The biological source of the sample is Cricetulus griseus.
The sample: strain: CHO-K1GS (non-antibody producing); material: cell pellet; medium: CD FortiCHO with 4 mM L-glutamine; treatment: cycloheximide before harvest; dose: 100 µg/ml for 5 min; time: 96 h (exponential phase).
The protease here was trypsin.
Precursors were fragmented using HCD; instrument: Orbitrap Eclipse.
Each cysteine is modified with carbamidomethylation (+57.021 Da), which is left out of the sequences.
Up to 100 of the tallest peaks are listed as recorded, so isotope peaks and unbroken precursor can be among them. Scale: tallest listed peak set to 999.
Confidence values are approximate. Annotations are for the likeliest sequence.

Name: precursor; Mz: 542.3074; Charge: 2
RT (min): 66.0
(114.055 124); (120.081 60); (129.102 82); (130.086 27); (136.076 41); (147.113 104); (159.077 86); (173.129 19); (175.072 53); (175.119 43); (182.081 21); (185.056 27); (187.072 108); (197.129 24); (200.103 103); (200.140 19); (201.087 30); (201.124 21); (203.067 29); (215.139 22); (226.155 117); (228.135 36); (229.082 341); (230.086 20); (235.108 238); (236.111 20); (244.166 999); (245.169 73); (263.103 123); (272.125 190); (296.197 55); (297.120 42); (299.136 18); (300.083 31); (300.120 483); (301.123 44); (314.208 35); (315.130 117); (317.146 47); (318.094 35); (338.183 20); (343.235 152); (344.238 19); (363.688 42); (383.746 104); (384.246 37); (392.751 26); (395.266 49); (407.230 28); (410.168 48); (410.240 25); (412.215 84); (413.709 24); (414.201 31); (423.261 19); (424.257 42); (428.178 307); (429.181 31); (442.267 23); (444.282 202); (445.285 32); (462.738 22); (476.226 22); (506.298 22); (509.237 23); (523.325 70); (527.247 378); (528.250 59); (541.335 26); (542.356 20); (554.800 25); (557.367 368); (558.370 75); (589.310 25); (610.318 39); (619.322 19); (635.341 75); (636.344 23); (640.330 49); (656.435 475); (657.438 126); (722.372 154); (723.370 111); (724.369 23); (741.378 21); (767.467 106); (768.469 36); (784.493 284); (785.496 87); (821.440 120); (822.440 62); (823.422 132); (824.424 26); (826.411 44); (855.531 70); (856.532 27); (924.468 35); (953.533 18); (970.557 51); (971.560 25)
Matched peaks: 114.06 (b1), 129.10 (y1-H2O), 130.09 (y1-NH3), 147.11 (y1), 159.08 (internal DA-CO), 173.13 (internal TV-CO), 187.07 (internal DA), 197.13 (internal VP), 200.10 (internal AQ), 200.14 (internal QV-CO), 201.09 (a2), 201.12 (internal TV), 215.14 (internal IT), 226.16 (y2-H2O), 228.14 (internal QV), 229.08 (b2), 230.09 (b2 13C), 244.17 (y2), 245.17 (y2 13C), 272.13 (a3), 296.20 (internal VIT-H2O), 300.12 (b3), 301.12 (b3 13C), 314.21 (internal VIT), 315.13 (internal DAQ), 343.24 (y3), 344.24 (y3 13C), 383.75 (y7-H2O 2+), 384.25 (y7-H2O 2+ 13C), 392.75 (y7 2+), 410.17 (b4-H2O), 414.20 (internal DAQV), 428.18 (b4), 429.18 (b4 13C), 442.27 (internal QVIT), 444.28 (y4), 445.29 (y4 13C), 509.24 (b5-H2O), 527.25 (b5), 528.25 (b5 13C), 557.37 (y5), 558.37 (y5 13C), 640.33 (b6), 656.44 (y6), 657.44 (y6 13C), 741.38 (b7), 767.47 (y7-NH3), 768.47 (y7-NH3 13C), 784.49 (y7), 785.50 (y7 13C), 823.42 (b8-NH3), 824.42 (b8-NH3 13C), 855.53 (y8), 856.53 (y8 13C), 953.53 (y9-NH3), 970.56 (y9), 971.56 (y9 13C)
Possible sequences:
  (+42.01)-ADAQVITVPK, probability 0.99
Modified residues: acetylation on the N-terminus
Chemical formula: C48H82N12O16
Theoretical neutral mass: 1082.5972 Da
Precursor mass error: +2.8 ppm
Explained intensity: 76%
Bonds covered: 9 of 9
Protein: H/ACA ribonucleoprotein complex subunit DKC1 (Dkc1, G3HV92)
Position in protein: 2-11
Precursor neutral mass: 1082.600 Da
Residues the ladder does not order: none